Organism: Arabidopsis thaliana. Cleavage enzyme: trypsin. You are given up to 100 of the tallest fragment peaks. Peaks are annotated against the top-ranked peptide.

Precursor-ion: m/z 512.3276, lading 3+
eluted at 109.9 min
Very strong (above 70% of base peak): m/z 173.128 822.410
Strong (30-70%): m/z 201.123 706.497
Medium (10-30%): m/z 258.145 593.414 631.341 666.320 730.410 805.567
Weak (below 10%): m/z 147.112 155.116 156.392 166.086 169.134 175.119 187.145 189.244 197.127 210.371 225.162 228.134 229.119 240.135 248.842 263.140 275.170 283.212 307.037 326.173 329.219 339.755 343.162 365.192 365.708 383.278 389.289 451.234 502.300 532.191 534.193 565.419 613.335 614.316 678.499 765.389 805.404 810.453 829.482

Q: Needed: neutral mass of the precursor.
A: By the relation M = (m/z − 1.00728) × 3, M is 1533.961 Da.

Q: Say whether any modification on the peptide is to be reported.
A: No, there is none to report.

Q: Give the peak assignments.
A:
y1: 147.112
y2-NH3: 258.145
y2: 275.170
int(VEN): 343.162
y6 2+: 365.708
b3: 383.278
y4: 502.300
a5: 565.419
b5: 593.414
y5-H2O: 613.335
y5-NH3: 614.316
y5: 631.341
a6: 678.499
b6: 706.497
y6: 730.410
b7: 805.567
y7: 829.482

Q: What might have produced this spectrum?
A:
- LLRPLLVVENLQK (0.99)

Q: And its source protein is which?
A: DNA-directed RNA polymerases IV and V subunit 2 (NRPD2, Q9LK40), residues 627 to 639; it is shared, with other genes numbering 2.

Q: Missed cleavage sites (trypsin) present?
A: Missed cleavages: none.

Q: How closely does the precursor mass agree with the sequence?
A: The mass error is +0.2 ppm, as the calculated m/z is 512.3275.

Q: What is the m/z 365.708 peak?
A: The ion at m/z 365.708 is y6 2+, corresponding to the last 6 residues (VENLQK), charge 2+.